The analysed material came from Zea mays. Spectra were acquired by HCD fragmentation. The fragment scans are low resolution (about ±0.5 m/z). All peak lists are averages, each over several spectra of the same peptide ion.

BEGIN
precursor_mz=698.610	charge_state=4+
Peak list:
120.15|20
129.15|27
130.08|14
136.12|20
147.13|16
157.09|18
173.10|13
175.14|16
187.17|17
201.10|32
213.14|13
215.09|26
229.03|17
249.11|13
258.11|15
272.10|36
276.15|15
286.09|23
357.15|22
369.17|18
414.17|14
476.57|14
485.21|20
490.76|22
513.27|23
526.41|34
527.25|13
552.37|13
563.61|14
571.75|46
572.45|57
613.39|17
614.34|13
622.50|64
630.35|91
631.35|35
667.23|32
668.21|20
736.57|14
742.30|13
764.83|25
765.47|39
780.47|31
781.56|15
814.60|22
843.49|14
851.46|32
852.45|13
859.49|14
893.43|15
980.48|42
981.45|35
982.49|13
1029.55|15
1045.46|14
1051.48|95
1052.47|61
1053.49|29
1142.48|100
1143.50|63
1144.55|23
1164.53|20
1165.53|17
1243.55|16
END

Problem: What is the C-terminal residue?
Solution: K, that is, lysine.

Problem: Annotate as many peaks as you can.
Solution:
147.13 → y1+ +K
276.15 → y2+ +E
630.35 → y5+ +PKE
843.49 → y7+ +NV
1045.46 → y9+ +SD
1142.48 → y10+ +P
571.75 → y10++
1243.55 → y11+ +T
622.50 → y11++
736.57 → y13++ +DI
764.83 → y14++ +G
814.60 → y15++ +V
552.37 → b5+
667.23 → b6+ +D
780.47 → b7+ +I
851.46 → b8+ +A
980.48 → b9+ +E
490.76 → b9++
1051.48 → b10+ +A
526.41 → b10++
1164.53 → b11+ +I
129.15 → y1-H2O+
258.11 → y2-H2O+
175.14 → a2+
631.35 → y5+ isotope
781.56 → b7+ isotope
852.45 → b8+ isotope
1052.47 → b10+ isotope
1143.50 → y10+ isotope
1165.53 → b11+ isotope

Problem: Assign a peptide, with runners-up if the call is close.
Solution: MAIVHDIAEAIVGDITPSDNVPKEEK 0.99

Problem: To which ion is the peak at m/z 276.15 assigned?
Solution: Identity of m/z 276.15: y2+ - the last 2 residues (EK), charge 1+.

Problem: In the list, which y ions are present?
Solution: y1, y2, y5, y7, y9, y10, y11, y13, y14 and y15.

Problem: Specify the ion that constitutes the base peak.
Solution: That peak, m/z 1142.48, is y10+: the last 10 residues (PSDNVPKEEK), charge 1+.

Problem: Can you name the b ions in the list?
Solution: b5, b6, b7, b8, b9, b10 and b11.